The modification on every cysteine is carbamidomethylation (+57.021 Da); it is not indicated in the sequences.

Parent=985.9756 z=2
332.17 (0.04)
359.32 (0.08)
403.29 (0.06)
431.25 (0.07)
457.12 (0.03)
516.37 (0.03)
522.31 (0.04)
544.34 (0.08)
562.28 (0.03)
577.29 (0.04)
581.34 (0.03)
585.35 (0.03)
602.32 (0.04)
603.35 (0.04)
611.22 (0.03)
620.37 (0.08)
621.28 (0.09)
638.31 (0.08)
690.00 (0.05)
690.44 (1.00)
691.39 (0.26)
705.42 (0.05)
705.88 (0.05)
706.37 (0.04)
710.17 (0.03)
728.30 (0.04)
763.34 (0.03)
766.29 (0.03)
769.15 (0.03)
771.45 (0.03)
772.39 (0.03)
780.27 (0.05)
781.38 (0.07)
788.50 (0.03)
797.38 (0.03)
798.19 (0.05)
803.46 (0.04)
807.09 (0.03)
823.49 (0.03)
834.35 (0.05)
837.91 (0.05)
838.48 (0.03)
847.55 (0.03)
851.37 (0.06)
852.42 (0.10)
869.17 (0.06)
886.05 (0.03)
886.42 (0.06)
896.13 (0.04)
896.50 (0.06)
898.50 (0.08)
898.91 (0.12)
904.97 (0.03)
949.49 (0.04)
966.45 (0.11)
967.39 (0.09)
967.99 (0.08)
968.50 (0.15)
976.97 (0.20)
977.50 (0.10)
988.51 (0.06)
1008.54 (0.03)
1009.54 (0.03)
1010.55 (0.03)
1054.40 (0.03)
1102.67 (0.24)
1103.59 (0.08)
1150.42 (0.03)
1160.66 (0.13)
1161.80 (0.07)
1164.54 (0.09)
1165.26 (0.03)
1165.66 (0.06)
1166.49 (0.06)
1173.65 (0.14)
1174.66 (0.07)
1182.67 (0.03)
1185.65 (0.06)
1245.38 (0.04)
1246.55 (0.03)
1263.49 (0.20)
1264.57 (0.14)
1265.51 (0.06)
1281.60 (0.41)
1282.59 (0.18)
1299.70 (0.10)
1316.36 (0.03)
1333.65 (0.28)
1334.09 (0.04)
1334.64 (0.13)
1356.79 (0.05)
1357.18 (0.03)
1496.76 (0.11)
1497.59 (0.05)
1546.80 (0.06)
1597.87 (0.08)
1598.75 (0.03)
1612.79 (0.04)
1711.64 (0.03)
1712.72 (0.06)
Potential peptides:
#1 NTGTTYCADPSIPAYVLK | almost certain
Molecular formula: C87H135N21O29S; Theoretical neutral mass: 1969.9455 Da; Error: -4.5 ppm; Cleavages seen: 9 of 17; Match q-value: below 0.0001; Protein: ferredoxin:thioredoxin reductase (AB1Y20_000264, A0AB34K5D8); Residues: 72-89; Protein's organism: Prymnesium parvum
Peak labels: 690.44 y(6); 1281.60 b(12); 1333.65 y(12); 691.39 y(6) isotope; 1102.67 y(10); 976.97 prec-H2O++; 1263.49 b(12)-H2O; 1282.59 b(12) isotope; 1173.65 y(11); 1496.76 y(13); 966.45 b(9)-H2O; 852.42 b(8)-NH3; 621.28 b(6)-NH3; 638.31 b(6); 1597.87 y(14); 1103.59 y(10) isotope; 359.32 y(3); 620.37 b(6)-H2O; 781.38 b(7)-NH3; 1174.66 y(11) isotope; 851.37 b(8)-H2O; 780.27 b(7)-H2O; 1497.59 y(13) isotope; 522.31 y(4); 1612.79 b(15); 803.46 y(7); 1150.42 b(11)-H2O; 1598.75 y(14) isotope

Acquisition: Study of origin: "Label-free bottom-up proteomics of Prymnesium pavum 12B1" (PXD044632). Species of origin: Prymnesium parvum. Recorded for this sample: strain: 12B1; material: lyophilized cell pellet; extract: tryptic peptides (urea/SDS lysate). Protease: trypsin. For these measurements the instrument was Orbitrap Fusion and fragmentation was done by CID. Fragment tolerance: 0.5 m/z.